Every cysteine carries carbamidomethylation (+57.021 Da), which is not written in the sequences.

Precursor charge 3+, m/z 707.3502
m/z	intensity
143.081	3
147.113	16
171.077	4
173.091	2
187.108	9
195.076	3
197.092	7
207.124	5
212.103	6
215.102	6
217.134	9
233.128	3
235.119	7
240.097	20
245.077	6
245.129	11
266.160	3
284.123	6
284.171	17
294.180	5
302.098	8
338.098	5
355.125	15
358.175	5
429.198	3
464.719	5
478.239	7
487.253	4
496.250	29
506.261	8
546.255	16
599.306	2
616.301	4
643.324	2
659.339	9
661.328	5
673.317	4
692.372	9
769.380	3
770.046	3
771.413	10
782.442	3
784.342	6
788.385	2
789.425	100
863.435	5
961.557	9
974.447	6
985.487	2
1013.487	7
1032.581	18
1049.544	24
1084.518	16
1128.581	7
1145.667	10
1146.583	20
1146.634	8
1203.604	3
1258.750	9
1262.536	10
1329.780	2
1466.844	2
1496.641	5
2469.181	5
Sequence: [Delta:H(2)C(2)]-TSSPFIEEGPPYPPVPDHK
Confidence in the match: 0.90
Other candidates: none
Calculated mass: 2119.0262 Da
Mass error: +1.2 ppm
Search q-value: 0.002
From protein: Serine/threonine-protein phosphatase Pgam5, mitochondrial (pgam-5, Q09422)
Position in protein: 165-183
Organism: Caenorhabditis elegans
Precursor neutral mass: 2119.029 Da
Residues whose order the peaks leave open: T1-S2, S3-F5, P11-Y12, P14-V15, P16-D17
Interpreted peaks: {"147.113": "y1+", "187.108": "a2+", "197.092": "b2-H2O+", "215.102": "b2+", "217.134": "internal PF-CO", "245.129": "internal PF", "266.160": "y2-H2O+", "284.123": "b3-H2O+", "284.171": "y2+", "294.180": "internal PPV", "358.175": "internal PPY", "429.198": "internal IEEG", "478.239": "y4-H2O+", "487.253": "internal PFIE", "496.250": "y4+", "506.261": "internal PPVPD", "546.255": "b5+", "616.301": "internal PFIEE", "643.324": "internal PPVPDH", "659.339": "b6+", "673.317": "internal PFIEEG", "692.372": "y6+", "771.413": "y7-H2O+", "788.385": "b7+", "789.425": "y7+", "974.447": "b9+", "1049.544": "y9+", "1128.581": "y10-H2O+", "1146.583": "y10+", "1203.604": "y11+"}

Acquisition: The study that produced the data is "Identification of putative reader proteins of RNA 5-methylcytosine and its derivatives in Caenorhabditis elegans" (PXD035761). Taxonomy: Caenorhabditis elegans. Sample details: material: whole worm lysate, RNA bait pulldown; time: gravid adult; medium: NGM plates with E. coli HB101. The digesting enzyme was trypsin. The mass spectrometer used for acquisition was Q Exactive. The software merged each recognised isotope cluster into one peak at charge 1.